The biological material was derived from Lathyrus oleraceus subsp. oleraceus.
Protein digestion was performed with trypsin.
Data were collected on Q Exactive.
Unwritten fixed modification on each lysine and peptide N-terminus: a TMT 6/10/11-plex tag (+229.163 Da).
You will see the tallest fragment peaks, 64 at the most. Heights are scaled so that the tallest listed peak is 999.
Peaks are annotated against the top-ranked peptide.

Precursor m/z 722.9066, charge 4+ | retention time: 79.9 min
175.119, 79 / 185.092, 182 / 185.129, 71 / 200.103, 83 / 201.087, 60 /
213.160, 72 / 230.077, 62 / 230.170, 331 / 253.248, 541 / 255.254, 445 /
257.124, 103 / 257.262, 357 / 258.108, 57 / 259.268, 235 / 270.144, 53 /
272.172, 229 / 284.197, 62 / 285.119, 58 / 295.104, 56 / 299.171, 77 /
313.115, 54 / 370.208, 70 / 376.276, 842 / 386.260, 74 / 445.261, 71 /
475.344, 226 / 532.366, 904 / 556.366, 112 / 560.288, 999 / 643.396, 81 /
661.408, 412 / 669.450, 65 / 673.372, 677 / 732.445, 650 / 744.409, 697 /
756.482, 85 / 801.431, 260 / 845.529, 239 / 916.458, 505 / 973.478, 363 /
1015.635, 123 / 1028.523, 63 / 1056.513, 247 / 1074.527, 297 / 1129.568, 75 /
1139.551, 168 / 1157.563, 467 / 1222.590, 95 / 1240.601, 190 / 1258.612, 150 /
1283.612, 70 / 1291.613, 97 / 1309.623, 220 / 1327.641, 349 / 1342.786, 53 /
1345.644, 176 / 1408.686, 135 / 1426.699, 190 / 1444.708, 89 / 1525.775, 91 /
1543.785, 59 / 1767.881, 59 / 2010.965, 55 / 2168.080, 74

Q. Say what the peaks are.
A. 376.276 y1; 475.344 y2; 532.366 y3; 661.408 y4; 732.445 y5; 845.529 y6; 1015.635 y8; 445.261 b2; 560.288 b3; 673.372 b4; 744.409 b5; 801.431 b6; 916.458 b7; 973.478 b8; 1074.527 b9; 643.396 y4-H2O; 1056.513 b9-H2O; 1157.563 b10-H2O; 1258.612 b11-H2O; 1345.644 b12-H2O; 1444.708 b13-H2O; 1543.785 b14-H2O; 185.129 LA internal; 200.103 AQ internal; 201.087 AE internal; 213.160 VL internal; 230.077 ND internal; 257.124 AQG internal; 258.108 AEG internal; 284.197 VLA internal; 299.171 QGL internal; 370.208 LAQG internal; 230.170 whole tag

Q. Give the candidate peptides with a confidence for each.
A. TNDLAGDGTTTSVVLAQGLIAEGVK 0.99

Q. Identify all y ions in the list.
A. y1, y2, y3, y4, y5, y6 and y8.

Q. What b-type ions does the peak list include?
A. b2, b3, b4, b5, b6, b7, b8 and b9.

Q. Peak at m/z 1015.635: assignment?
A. The peak at m/z 1015.635 belongs to y8, i.e. the last 8 residues (GLIAEGVK), charge 1+.